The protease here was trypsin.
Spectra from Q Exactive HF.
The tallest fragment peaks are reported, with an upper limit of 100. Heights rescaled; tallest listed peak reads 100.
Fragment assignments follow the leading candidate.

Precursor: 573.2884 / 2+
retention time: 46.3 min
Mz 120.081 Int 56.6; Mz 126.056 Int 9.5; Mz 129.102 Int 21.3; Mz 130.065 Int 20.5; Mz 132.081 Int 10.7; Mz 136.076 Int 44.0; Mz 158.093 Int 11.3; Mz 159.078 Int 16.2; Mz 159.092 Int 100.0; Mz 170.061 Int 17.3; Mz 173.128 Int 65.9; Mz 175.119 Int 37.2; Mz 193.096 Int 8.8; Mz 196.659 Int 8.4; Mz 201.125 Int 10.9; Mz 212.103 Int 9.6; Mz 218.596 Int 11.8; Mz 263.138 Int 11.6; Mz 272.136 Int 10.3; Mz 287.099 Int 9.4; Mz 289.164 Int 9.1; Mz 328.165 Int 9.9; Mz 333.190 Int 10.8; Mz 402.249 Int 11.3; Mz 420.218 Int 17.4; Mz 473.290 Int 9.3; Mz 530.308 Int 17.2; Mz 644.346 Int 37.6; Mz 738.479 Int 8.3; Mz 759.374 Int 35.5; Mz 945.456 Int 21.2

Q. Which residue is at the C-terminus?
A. R = arginine.

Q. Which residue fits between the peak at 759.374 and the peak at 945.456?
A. Gap 186.082: tryptophan (W), residue mass 186.079.

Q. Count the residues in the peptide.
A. A total of 10 residues.

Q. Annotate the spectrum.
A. 158.093 [y1-NH3+], 159.092 [Imm-W], 173.128 [a2+], 175.119 [y1+], 201.125 [b2+], 272.136 [y2-NH3+], 287.099 [internal DNG], 289.164 [y2+], 402.249 [y3+], 473.290 [y4+], 530.308 [y5+], 644.346 [y6+], 759.374 [y7+], 945.456 [y8+]

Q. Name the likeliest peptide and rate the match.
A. SLWDNGALNR
Assignment confidence: 99%
Close rivals: none found

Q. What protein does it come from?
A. 3-carboxymuconate cyclase (PROFUN_14606, A0A2P6MZC6, Planoprotostelium fungivorum), residues 123 to 132.

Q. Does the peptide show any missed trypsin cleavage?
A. No missed cleavages.

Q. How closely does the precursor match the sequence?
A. The m/z should be 573.2885 in theory, so the error is -0.2 ppm.

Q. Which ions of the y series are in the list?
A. y1, y2, y3, y4, y5, y6, y7 and y8.